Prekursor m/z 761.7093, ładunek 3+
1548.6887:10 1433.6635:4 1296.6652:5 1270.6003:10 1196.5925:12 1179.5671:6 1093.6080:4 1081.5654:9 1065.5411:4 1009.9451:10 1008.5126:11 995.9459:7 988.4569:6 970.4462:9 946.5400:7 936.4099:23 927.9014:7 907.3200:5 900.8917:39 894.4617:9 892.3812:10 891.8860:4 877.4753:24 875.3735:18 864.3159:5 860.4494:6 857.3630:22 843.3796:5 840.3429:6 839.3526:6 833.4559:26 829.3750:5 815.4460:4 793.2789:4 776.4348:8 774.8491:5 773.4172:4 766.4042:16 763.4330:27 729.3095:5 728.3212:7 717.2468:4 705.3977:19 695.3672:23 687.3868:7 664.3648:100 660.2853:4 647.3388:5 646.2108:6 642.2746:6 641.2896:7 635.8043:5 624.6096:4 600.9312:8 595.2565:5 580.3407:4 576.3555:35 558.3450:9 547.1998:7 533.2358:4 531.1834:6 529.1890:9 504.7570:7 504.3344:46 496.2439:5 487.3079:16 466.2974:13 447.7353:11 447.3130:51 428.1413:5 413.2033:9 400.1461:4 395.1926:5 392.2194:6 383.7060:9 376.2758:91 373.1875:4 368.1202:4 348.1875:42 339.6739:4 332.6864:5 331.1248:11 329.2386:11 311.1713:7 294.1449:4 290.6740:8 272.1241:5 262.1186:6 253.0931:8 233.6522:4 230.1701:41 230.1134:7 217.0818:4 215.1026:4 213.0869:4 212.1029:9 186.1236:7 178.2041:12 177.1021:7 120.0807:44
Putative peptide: QTVTGGDSEIVDGFNVC(cam)QK(tmt)
Reliability: high, 99%
Modified residues: carbamidomethylation on C17 and a TMT 6/10/11-plex tag on K19
Molecular formula: C93[13C]4H156N25[15N]O35S
Precursor error: +0.4 ppm
Intensity explained: 47%
Cleavages seen: 10 of 18
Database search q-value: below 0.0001
Protein's organism: Mus musculus
Order not fixed by the main ion series: Q1-T2, V3-E9, G13-F14
Matched peaks: F immonium (120.08) | b2-H2O+ (212.10) | b2-NH3+ (213.09) | int VD (215.10) | int SE (217.08) | b2+ (230.11) | whole tag (230.17) | int FN (262.12) | int VDG (272.12) | b3-H2O+ (311.17) | int TGGD (331.12) | y3++ (332.69) | y1+ (376.28) | b4-NH3+ (413.20) | y2-NH3+ (487.31) | y2+ (504.33) | b7-H2O+ (641.29) | b7-NH3+ (642.27) | y3-NH3+ (647.34) | y3+ (664.36) | b8-H2O+ (728.32) | b8-NH3+ (729.31) | y4+ (763.43) | b9-H2O+ (857.36) | y5-NH3+ (860.45) | b9+ (875.37) | y5+ (877.48) | b10-H2O+ (970.45) | b10+ (988.46) | y7+ (1081.57) | y8-NH3+ (1179.57) | y8+ (1196.59)

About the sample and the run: The sample was sourced from Mus musculus. Conditions of this sample: run type: fraction series; material: liver; genotype: Hlcs floxed; time: 24 h fasted; tmt mix: eGFP-injected control and iCre-injected Hlcs liver knockout; fraction: 23. The peptides result from digestion with trypsin. Acquisition: HCD on Orbitrap Fusion Lumos.